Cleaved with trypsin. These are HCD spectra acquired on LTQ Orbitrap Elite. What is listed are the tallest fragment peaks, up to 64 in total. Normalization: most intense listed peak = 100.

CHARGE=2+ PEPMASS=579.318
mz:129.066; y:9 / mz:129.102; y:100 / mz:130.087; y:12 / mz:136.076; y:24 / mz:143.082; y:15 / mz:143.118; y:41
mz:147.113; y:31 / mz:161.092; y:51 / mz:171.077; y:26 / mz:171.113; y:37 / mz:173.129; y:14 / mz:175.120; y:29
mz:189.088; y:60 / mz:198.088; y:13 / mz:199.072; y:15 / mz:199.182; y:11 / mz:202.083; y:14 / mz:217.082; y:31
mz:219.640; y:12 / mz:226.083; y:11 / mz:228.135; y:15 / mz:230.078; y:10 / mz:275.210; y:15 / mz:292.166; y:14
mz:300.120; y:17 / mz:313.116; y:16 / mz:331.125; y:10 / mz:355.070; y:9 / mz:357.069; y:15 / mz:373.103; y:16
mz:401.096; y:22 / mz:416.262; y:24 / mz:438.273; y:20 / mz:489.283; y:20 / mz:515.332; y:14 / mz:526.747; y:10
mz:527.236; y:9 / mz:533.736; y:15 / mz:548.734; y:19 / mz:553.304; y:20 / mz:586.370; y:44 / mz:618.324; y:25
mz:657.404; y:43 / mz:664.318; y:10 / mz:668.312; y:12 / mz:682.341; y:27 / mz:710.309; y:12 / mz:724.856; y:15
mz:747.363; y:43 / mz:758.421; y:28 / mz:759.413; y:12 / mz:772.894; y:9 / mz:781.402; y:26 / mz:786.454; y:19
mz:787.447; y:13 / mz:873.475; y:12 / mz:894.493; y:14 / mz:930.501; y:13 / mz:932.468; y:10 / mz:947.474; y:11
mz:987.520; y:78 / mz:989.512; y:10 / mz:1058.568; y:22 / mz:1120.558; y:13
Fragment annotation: y1 +R = 175.12 | y4 +AAV = 416.26 | y5 +V = 515.33 | y6 +A = 586.37 | y7 +A = 657.40 | y8 +E = 786.45 | y9 +S = 873.48 | y10 +G = 930.50 | y11 +G = 987.52 | y12 +A = 1058.57 | b2 +VA = 171.11 | b3 +G = 228.14 | a2 = 143.12 | internal GGS = 202.08 | internal GGSE = 331.13
Hits:
1. VAGGSEAAVAAVR (99%)
PTMs: none; Backbone bonds with an ion: 10 of 12; Observed mass: 1156.621 Da; Order not fixed by the main ion series: A10-V12